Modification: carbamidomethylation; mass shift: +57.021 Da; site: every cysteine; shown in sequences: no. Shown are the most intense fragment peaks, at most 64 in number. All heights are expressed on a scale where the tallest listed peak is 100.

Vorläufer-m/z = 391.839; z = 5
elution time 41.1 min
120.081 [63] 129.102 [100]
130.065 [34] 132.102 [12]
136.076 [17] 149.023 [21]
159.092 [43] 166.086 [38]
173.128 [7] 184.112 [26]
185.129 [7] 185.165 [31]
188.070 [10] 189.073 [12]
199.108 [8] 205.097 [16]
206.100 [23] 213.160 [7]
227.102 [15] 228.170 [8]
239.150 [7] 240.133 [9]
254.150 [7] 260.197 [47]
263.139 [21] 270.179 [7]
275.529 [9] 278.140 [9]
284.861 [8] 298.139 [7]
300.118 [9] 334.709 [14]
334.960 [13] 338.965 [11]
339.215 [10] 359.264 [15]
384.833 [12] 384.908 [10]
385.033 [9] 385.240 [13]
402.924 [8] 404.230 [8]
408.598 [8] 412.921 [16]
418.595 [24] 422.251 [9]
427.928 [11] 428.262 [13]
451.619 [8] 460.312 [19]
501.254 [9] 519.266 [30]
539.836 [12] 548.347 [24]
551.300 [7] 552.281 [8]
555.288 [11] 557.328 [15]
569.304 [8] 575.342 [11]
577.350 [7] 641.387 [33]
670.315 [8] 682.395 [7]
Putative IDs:
- KKSGKLKVPEWVDTVKL	99%
PTMs: none
Theoretical neutral mass: 1954.1615 Da
Cleavages seen: 8 of 16
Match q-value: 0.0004
From protein: Small ribosomal subunit protein eS19 (RPS19, P39019)
Precursor neutral mass: 1954.159 Da
Fragment assignments:
y1	132.102
y2	260.197
y3	359.264
y4	460.312
y5	575.342
b2²⁺	129.102
b10²⁺	548.347
b11²⁺	641.387
b11³⁺	427.928
y5-H2O	557.328
b10-NH3²⁺	539.836
imm(W)	159.092
b11³⁺+i	428.262

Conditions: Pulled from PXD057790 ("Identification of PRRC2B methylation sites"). The sample is from Homo sapiens. Anti-HA immunoprecipitation from HEK 293T cells; S-trap digestion with chymotrypsin, reduction and alkylation, Oasis HLB cleanup; nanoAcquity nanoLC on Q Exactive Plus, DDA Top10; Proteome Discoverer search for arginine methylation. Sample details: strain: HEK 293T; extract: chymotrypsin digest. Digest: chymotrypsin. The method of fragmentation was HCD.